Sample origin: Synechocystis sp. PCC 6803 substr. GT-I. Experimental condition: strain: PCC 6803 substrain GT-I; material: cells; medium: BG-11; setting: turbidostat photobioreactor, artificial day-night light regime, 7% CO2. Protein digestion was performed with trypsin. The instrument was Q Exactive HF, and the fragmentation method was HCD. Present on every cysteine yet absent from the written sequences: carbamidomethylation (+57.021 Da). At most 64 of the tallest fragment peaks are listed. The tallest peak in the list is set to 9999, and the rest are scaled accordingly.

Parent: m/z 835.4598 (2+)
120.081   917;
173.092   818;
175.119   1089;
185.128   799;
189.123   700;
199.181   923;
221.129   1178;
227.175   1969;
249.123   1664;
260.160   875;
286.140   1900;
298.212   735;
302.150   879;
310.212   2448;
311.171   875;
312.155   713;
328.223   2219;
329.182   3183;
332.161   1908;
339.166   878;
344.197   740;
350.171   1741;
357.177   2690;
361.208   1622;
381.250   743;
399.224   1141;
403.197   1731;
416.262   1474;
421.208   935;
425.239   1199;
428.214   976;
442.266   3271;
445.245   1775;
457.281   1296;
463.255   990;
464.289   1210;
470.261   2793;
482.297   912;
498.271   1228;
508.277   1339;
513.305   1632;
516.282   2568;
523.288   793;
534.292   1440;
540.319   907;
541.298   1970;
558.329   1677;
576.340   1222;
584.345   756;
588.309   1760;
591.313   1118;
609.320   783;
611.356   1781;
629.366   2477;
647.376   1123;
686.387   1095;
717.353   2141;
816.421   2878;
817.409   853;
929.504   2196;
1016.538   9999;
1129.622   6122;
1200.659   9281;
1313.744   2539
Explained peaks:
175.119,y(1) +R
416.262,y(3) +QL
588.309,y(5) +GD
717.353,y(6) +E
816.421,y(7) +V
929.504,y(8) +L
1016.538,y(9) +S
1129.622,y(10) +I
1200.659,y(11) +A
1313.744,y(12) +I
357.177,b(4)
470.261,b(5) +I
541.298,b(6) +A
339.166,b(4)-H2O
523.288,b(6)-H2O
329.182,a(4)
442.266,a(5)
513.305,a(6)
185.128,int. IA
199.181,int. LI-CO
227.175,int. LI
286.140,int. N[Deamidated]GL
298.212,int. LIA
399.224,int. N[Deamidated]GLI
Hits:
  AN[Deamidated]GLIAISLVEGDQLR | 98%
PTMs: deamidation on N2; Molecular formula: C72H124N20O25; Calculated mass: 1668.9046 Da; Precursor error: +0.2 ppm; Share of listed intensity explained: 56%; Bond coverage: 10 of 15; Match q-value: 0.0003; Protein match: DNA gyrase subunit A (gyrA, Q55738); Organism: Synechocystis sp.